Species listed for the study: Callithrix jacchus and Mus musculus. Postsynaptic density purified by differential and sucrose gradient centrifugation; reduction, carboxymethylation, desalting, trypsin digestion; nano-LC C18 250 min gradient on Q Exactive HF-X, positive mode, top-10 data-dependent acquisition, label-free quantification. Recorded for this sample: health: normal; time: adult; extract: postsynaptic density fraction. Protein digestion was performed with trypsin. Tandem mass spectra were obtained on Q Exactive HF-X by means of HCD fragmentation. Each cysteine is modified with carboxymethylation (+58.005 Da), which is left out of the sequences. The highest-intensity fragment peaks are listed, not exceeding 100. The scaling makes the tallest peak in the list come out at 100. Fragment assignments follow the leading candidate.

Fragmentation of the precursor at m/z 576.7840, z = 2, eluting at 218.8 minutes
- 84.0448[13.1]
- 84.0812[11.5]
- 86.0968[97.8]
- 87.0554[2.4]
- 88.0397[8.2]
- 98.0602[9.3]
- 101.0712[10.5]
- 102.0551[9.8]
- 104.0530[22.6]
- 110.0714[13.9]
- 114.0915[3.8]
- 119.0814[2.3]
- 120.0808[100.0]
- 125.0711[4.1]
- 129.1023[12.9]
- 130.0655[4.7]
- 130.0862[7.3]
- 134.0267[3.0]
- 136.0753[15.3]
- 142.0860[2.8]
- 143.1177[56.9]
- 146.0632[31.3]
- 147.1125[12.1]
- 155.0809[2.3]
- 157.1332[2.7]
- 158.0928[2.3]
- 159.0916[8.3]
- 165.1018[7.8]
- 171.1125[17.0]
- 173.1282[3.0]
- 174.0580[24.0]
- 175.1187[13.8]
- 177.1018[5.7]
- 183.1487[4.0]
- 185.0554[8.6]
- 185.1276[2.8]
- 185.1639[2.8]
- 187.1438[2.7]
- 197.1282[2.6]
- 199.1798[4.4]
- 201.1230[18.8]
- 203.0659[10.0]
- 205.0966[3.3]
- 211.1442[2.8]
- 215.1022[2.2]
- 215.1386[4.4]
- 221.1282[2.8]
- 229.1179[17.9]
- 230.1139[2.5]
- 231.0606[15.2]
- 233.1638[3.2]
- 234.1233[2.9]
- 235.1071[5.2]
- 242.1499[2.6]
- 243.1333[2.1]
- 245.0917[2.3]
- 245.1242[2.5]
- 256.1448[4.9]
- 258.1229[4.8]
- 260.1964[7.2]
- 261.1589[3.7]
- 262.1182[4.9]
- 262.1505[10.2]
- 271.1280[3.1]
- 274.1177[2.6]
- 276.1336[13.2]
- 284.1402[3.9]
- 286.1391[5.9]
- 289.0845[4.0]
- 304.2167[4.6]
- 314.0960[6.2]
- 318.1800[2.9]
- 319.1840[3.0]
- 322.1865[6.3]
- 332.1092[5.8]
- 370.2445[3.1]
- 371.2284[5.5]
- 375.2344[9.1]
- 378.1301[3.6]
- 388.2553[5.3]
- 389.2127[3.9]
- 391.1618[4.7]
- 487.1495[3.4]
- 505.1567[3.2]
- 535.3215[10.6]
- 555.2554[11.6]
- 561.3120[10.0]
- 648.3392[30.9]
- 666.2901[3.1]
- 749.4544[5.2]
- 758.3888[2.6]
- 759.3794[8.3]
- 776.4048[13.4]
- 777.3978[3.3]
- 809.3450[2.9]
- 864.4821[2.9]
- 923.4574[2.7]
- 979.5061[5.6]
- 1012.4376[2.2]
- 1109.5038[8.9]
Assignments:
147.1125 y1
260.1964 y2
388.2553 y3
535.3215 y4
749.4544 y6
375.2344 y6^2
864.4821 y7
979.5061 y8
174.0580 b1
289.0845 b2
505.1567 b4
129.1023 y1-H2O
130.0862 y1-NH3
370.2445 y3-H2O
371.2284 y3-NH3
487.1495 b4-H2O
146.0632 a1
314.0960 int. DDT-H2O
332.1092 int. DDT
84.0448 imm Q-NH3
84.0812 imm K-NH3
86.0968 imm L/I
88.0397 imm D
101.0712 imm Q
104.0530 imm M
120.0808 imm F
Call: (+42.01)-MDDTLFQLK
Certainty: confident
Modifications: acetylation on the N-terminus
Elemental formula: C51H81N11O17S
Monoisotopic mass: 1151.5533 Da
Explained intensity: 46%
Bond coverage: 8 of 8
Neutral mass: 1151.553 Da